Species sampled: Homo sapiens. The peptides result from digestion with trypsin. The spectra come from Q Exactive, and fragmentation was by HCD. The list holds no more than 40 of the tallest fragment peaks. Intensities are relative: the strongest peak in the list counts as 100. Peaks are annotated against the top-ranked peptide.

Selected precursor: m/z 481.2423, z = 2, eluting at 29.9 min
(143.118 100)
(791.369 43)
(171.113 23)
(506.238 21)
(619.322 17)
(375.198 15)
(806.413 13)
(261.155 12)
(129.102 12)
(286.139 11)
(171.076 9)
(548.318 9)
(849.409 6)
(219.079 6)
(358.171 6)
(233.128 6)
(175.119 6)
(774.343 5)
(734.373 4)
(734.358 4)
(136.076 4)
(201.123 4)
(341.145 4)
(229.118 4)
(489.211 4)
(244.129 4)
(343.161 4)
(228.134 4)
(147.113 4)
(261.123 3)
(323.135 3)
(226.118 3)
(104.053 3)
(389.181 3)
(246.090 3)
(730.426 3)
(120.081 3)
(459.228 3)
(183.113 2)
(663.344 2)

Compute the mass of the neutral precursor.
First m/z − 1.00728, then × 2: 960.470 Da.

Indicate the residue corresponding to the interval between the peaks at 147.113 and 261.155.
With a residue mass of 114.043, asparagine (N) matches the gap of 114.042.

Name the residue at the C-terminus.
K, that is, lysine.

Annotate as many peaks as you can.
147.113	y1 +K
261.155	y2 +N
375.198	y3 +N
506.238	y4 +M
619.322	y5 +I
791.369	y7 +GD
171.113	b2 +GL
228.134	b3 +G
343.161	b4 +D
129.102	y1-18
244.129	y2-17
358.171	y3-17
489.211	y4-17
774.343	y7-17
143.118	a2
201.123	internal DI-28
229.118	internal DI
246.090	internal MN
286.139	internal LGD
104.053	Imm-M

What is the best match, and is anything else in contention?
1. GLGDIMNNK: 99%